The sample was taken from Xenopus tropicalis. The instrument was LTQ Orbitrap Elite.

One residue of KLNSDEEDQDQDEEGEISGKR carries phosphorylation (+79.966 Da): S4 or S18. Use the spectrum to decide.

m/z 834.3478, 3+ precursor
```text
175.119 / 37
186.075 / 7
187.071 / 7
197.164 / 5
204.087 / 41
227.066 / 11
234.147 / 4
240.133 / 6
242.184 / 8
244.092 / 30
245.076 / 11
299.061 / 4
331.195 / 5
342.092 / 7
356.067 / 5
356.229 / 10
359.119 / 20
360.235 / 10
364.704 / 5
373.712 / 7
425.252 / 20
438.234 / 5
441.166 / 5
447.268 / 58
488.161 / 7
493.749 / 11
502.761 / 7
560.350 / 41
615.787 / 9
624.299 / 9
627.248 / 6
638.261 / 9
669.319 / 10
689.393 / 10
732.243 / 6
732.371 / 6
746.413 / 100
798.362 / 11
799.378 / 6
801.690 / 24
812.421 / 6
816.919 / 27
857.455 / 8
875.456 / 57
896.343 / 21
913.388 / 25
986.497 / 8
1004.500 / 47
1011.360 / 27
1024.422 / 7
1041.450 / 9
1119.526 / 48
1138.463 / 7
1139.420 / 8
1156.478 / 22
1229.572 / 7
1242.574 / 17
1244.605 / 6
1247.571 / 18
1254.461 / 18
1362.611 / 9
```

Site: S4. Peptide: KLNS[+79.9663]DEEDQDQDEEGEISGKR. The assignment to S4 agrees with y4 at 447.268, y7 at 746.413 and y8 at 875.456, while the assignment to S18 does not.

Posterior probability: 0.99
Matched peaks:
- 175.119: y1
- 187.071: internal EG
- 227.066: internal DE-18
- 242.184: b2
- 244.092: internal DQ
- 245.076: internal DE
- 356.229: b3
- 359.119: internal DQD
- 360.235: y3
- 364.704: y7-18^2
- 373.712: y7^2
- 425.252: b4-98
- 438.234: y8^2
- 447.268: y4
- 488.161: internal EDQD
- 493.749: y9-18^2
- 502.761: y9^2
- 560.350: y5
- 615.787: y11-17^2
- 624.299: y11^2
- 638.261: b5
- 669.319: b6-98
- 689.393: y6
- 746.413: y7
- 798.362: b7-98
- 799.378: b7-98 13C
- 801.690: prec-98^3
- 857.455: y8-18
- 875.456: y8
- 896.343: b7
- 913.388: b8-98
- 986.497: y9-18
- 1004.500: y9
- 1011.360: b8
- 1024.422: y18-98^2
- 1041.450: b9-98
- 1119.526: y10
- 1139.420: b9
- 1156.478: b10-98
- 1229.572: y11-18
- 1247.571: y11
- 1254.461: b10
- 1362.611: y12